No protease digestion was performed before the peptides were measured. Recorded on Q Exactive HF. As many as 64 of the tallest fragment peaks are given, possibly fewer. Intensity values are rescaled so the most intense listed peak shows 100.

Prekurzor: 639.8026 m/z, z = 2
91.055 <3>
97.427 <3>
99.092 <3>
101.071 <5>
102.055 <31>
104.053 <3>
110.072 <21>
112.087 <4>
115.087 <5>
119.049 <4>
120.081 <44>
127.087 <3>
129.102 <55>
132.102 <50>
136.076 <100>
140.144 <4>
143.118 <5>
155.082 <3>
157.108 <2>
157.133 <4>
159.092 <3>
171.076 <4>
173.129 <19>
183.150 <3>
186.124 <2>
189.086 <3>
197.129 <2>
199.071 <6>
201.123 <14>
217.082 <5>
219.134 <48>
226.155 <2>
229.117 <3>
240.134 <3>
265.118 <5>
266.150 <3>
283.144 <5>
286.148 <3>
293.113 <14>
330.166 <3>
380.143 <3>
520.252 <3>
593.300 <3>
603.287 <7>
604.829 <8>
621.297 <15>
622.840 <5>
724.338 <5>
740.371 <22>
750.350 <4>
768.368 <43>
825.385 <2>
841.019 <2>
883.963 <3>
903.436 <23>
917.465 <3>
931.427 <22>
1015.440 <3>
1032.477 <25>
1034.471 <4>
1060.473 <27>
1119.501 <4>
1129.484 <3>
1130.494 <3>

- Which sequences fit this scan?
  REFSTFYESL (0.99)

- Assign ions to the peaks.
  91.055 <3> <?>
97.427 <3> <?>
99.092 <3> <?>
101.071 <5> <?>
102.055 <31> <immonium E>
104.053 <3> <?>
110.072 <21> <?>
112.087 <4> <immonium R-NH3>
115.087 <5> <?>
119.049 <4> <?>
120.081 <44> <immonium F>
127.087 <3> <?>
129.102 <55> <?>
132.102 <50> <y1>
136.076 <100> <immonium Y>
140.144 <4> <?>
143.118 <5> <?>
155.082 <3> <?>
157.108 <2> <?>
157.133 <4> <?>
159.092 <3> <?>
171.076 <4> <internal-ST-H2O>
173.129 <19> <?>
183.150 <3> <?>
186.124 <2> <?>
189.086 <3> <internal-ST>
197.129 <2> <?>
199.071 <6> <internal-ES-H2O>
201.123 <14> <y2-H2O>
217.082 <5> <internal-ES>
219.134 <48> <y2>
226.155 <2> <?>
229.117 <3> <?>
240.134 <3> <?>
265.118 <5> <internal-YE-CO>
266.150 <3> <?>
283.144 <5> <?>
286.148 <3> <b2>
293.113 <14> <internal-YE>
330.166 <3> <y3-H2O>
380.143 <3> <internal-YES>
520.252 <3> <b4>
593.300 <3> <a5>
603.287 <7> <b5-H2O>
604.829 <8> <?>
621.297 <15> <b5>
622.840 <5> <?>
724.338 <5> <?>
740.371 <22> <a6>
750.350 <4> <b6-H2O>
768.368 <43> <b6>
825.385 <2> <?>
841.019 <2> <?>
883.963 <3> <?>
903.436 <23> <a7>
917.465 <3> <?>
931.427 <22> <b7>
1015.440 <3> <?>
1032.477 <25> <a8>
1034.471 <4> <?>
1060.473 <27> <b8>
1119.501 <4> <?>
1129.484 <3> <b9-H2O>
1130.494 <3> <b9-H2O isotope>